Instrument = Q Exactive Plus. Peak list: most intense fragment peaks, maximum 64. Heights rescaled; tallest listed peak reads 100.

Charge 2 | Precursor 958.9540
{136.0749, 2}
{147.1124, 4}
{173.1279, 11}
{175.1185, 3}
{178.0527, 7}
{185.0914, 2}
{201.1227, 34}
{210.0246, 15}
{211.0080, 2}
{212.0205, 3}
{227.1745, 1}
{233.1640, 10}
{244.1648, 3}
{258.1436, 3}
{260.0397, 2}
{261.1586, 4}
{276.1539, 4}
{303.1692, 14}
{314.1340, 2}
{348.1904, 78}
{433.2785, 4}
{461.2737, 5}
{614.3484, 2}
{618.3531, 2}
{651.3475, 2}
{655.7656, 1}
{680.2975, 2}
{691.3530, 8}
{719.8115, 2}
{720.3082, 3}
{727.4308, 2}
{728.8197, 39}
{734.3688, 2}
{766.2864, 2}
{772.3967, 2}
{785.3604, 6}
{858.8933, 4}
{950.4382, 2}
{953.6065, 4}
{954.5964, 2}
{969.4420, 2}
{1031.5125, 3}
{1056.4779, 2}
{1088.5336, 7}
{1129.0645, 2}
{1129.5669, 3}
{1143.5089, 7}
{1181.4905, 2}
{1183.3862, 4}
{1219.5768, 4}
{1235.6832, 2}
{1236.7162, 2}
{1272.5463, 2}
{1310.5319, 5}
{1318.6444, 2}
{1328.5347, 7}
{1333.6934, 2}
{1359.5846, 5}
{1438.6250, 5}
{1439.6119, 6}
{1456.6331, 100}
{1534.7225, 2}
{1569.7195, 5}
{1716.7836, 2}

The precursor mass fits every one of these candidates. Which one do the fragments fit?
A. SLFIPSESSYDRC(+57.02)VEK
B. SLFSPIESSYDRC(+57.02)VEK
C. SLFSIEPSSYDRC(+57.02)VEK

The peptide is SLFIPSESSYDRC(+57.02)VEK (A).

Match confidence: confident
Fragment annotation:
| m/z | ion |
|---|---|
| 136.07 | immonium Y |
| 147.11 | y1 |
| 173.13 | a2 |
| 185.09 | PS internal |
| 201.12 | b2 |
| 233.16 | LF-CO internal |
| 258.14 | y2-H2O |
| 261.16 | LF internal |
| 276.15 | y2 |
| 314.13 | PSE internal |
| 348.19 | b3 |
| 433.28 | a4 |
| 461.27 | b4 |
| 680.30 | y11++ |
| 691.35 | y5 |
| 719.81 | y12-H2O++ |
| 720.31 | y12-NH3++ |
| 728.82 | y12++ |
| 785.36 | y13++ |
| 858.89 | y14++ |
| 950.44 | precursor-NH3++ |
| 969.44 | y7 |
| 1056.48 | y8 |
| 1143.51 | y9 |
| 1272.55 | y10 |
| 1359.58 | y11 |
| 1438.63 | y12-H2O |
| 1439.61 | y12-NH3 |
| 1456.63 | y12 |
| 1569.72 | y13 |
| 1716.78 | y14 |